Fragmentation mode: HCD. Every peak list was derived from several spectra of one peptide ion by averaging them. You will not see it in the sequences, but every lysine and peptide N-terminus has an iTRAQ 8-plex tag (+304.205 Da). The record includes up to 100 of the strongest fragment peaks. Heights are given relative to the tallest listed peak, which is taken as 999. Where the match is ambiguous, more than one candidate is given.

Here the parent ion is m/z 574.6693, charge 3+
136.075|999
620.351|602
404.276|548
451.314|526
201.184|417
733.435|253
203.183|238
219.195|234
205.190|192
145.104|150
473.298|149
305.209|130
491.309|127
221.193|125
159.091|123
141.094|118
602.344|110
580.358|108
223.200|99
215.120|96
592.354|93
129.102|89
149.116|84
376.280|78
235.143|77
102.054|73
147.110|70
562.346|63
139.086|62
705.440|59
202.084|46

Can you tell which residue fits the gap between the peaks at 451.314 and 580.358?
The gap is 129.044, which matches glutamate (E), residue mass 129.043.

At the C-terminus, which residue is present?
K, lysine.

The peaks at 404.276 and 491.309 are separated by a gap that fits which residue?
A gap of 87.033 fits serine (S), residue mass 87.032.

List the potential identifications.
VSELFVYEK
Certainty: 0.99

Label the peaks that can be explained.
mz,ion
451.314,y1
580.358,y2
404.276,b1
491.309,b2
620.351,b3
733.435,b4
562.346,y2-H2O
473.298,b2-H2O
602.344,b3-H2O
376.280,a1
592.354,a3
705.440,a4
102.054,Imm-E
136.075,Imm-Y
305.209,tag ion

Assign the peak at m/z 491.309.
m/z 491.309 is b2: the first 2 residues (VS), charge 1+.

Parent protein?
Putative elongation factor TypA-like SVR3, chloroplastic (SVR3, F4K410), residues 328 to 336.

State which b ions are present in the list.
b1, b2, b3 and b4.